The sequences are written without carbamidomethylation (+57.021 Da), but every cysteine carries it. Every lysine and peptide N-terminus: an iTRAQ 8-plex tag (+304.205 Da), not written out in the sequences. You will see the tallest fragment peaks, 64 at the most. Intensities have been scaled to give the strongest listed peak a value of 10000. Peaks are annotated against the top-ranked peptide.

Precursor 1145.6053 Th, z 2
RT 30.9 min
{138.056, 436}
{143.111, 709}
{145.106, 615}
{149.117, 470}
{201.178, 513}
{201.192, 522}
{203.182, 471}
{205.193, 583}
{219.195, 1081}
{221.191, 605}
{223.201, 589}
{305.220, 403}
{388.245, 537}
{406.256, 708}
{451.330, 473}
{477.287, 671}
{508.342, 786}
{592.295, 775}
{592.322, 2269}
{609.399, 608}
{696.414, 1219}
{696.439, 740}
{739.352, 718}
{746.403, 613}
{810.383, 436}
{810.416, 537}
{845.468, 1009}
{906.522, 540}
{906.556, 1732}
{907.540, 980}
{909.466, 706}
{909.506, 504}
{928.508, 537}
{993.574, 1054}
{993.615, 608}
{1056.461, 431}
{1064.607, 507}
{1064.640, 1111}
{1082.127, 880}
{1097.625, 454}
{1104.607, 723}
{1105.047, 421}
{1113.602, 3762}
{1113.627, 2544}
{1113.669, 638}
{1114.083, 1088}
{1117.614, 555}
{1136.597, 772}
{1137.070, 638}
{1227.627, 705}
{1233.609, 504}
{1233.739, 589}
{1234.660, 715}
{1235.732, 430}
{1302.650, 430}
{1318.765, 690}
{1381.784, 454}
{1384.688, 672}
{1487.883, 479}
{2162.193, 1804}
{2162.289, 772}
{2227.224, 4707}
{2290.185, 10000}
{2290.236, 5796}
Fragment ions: {"y2 +GK": 508.342, "y3 +T": 609.399, "y4 +S": 696.414, "y6 +PL": 906.556, "y7 +S": 993.574, "y8 +A": 1064.640, "y11 +M(ox)GL": 1381.784, "b1 +T": 406.256, "b3 +AD": 592.322, "b4 +M(ox)": 739.352, "b5 +A": 810.383, "b6 +V": 909.466, "b11": 1384.688, "y13-CH4SO": 1487.883, "b5-CH4SO": 746.403, "b6-CH4SO": 845.468, "prec-H2O 2+": 1136.597, "prec": 2290.236}
Best hit: TADM(ox)AVM(ox)GLASPLSTGK (high)
Modified residues: oxidation on M4 and oxidation on M7 | Bond coverage: 11 of 16 | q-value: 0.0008 | Observed mass: 2289.196 Da | Residues the ladder does not order: A2-D3, M7-L9, P12-L13, G16-K17

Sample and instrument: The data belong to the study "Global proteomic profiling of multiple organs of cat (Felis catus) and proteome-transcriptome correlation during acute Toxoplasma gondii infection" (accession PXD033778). Sample origin: Felis catus. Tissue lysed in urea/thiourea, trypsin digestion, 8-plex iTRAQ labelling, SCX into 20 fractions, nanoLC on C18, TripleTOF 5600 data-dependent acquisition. Experimental condition: time: 7 days post-infection. Digestion of the proteins employed trypsin. The mass spectrometer used for acquisition was TripleTOF 5600.